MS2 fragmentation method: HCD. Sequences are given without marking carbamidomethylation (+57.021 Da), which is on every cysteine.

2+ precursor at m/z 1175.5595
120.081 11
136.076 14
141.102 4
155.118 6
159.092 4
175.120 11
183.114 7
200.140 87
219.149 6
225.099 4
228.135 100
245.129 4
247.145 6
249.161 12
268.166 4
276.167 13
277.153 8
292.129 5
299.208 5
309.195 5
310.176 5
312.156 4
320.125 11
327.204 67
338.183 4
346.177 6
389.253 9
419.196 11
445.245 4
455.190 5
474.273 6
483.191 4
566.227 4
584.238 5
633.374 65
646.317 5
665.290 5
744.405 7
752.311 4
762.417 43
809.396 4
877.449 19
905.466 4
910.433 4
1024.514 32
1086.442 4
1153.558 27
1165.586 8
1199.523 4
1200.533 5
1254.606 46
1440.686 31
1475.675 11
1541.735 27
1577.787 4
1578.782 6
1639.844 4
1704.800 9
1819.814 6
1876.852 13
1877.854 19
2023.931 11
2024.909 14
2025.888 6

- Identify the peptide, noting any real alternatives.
  * NIVFGDYTWTEFDEPFLTR - 99%

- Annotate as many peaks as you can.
  imm F 120.081 | imm Y 136.076 | imm W 159.092 | y1 175.120 | a2 200.140 | int VF-CO 219.149 | b2 228.135 | int PF 245.129 | int VF 247.145 | y2 276.167 | a3 299.208 | b3-H2O 309.195 | b3-NH3 310.176 | int FGD 320.125 | b3 327.204 | y3 389.253 | int VFGD 419.196 | b4 474.273 | int FGDY 483.191 | int DYTW 566.227 | y5 633.374 | b6 646.317 | y6-H2O 744.405 | y6 762.417 | y7 877.449 | b8 910.433 | y8 1024.514 | y9 1153.558 | y10 1254.606 | y11 1440.686 | y12 1541.735 | y13 1704.800 | y14 1819.814 | y15 1876.852 | y15 isotope 1877.854 | y16 2023.931

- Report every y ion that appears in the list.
  y1, y2, y3, y5, y6, y7, y8, y9, y10, y11, y12, y13, y14, y15 and y16.

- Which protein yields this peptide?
  Pachytene checkpoint protein 2 homolog (TRIP13, Q15645), residues 50 to 68.

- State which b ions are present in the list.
  b2, b3, b4, b6 and b8.

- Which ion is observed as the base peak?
  The signal at m/z 228.135 corresponds to b2, namely the first 2 residues (NI), charge 1+.